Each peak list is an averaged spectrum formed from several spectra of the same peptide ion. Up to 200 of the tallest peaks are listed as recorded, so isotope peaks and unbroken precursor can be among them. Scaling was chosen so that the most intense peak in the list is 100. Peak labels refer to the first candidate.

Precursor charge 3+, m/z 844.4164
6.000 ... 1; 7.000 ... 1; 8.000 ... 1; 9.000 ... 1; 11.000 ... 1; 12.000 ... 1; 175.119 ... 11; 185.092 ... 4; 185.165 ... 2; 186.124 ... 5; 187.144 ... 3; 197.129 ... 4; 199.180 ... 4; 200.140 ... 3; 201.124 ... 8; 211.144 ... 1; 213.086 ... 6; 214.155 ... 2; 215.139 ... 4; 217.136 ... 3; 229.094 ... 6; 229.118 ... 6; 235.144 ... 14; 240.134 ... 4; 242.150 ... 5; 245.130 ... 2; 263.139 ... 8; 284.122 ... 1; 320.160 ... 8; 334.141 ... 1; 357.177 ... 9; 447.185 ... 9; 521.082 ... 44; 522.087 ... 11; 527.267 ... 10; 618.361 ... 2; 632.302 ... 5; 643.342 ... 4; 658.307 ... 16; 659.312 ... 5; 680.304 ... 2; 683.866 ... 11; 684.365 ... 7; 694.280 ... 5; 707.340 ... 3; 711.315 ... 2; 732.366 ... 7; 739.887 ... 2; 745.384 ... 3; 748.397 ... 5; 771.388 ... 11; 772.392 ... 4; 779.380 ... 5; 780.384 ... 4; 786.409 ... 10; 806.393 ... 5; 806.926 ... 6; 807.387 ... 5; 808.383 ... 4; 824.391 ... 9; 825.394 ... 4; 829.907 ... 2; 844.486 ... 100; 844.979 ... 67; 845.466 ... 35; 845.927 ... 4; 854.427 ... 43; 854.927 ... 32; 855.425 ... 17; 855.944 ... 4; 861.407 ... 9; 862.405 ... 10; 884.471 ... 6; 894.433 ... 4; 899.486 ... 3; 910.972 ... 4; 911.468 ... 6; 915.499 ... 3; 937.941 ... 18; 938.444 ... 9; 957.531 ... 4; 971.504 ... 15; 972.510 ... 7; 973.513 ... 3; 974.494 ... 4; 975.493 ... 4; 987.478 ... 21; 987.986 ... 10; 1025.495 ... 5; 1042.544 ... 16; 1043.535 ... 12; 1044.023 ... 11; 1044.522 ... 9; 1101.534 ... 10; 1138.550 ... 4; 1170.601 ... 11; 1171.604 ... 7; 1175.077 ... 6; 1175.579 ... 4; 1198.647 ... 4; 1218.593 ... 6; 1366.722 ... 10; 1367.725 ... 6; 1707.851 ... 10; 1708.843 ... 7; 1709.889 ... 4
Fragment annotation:
- 175.12: y1
- 527.27: y4
- 658.31: y5
- 771.39: y6
- 884.47: y7
- 971.50: y8
- 1042.54: y9
- 1170.60: y10
- 1366.72: y12
- 683.87: y12++
- 1707.85: y15
- 854.43: y15++
- 910.97: y16++
- 263.14: b2
- 320.16: b3
- 711.32: b6
- 824.39: b7
- 245.13: b2-H2O
- 694.28: b6-NH3
- 235.14: a2
- 185.09: int. PD-CO
- 197.13: int. PV
- 201.12: int. SL
- 211.14: int. IP
- 213.09: int. PD
- 229.09: int. NN
- 659.31: y5 M+1
- 684.37: y12++ M+1
- 772.39: y6 M+1
- 825.39: b7 M+1
- 854.93: y15++ M+1
- 855.43: y15++ M+2
- 911.47: y16++ M+1
- 972.51: y8 M+1
- 973.51: y8 M+2
- 1043.54: y9 M+1
- 1044.52: y9 M+2
- 1171.60: y10 M+1
- 1367.73: y12 M+1
- 1708.84: y15 M+1
Leading candidate: VYGYNNIPDEPVQASLIMGTH(cam)R (prob. 0.95)
Formula: C111H171N31O35S; Monoisotopic mass: 2530.2275 Da; Backbone bonds with an ion: 13 of 21; From protein: Phenylalanine--tRNA ligase beta subunit (pheT, P07395); Protein positions: 468-489; Species: Escherichia coli

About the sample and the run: Sample: Escherichia coli. Peptide fragmentation: HCD.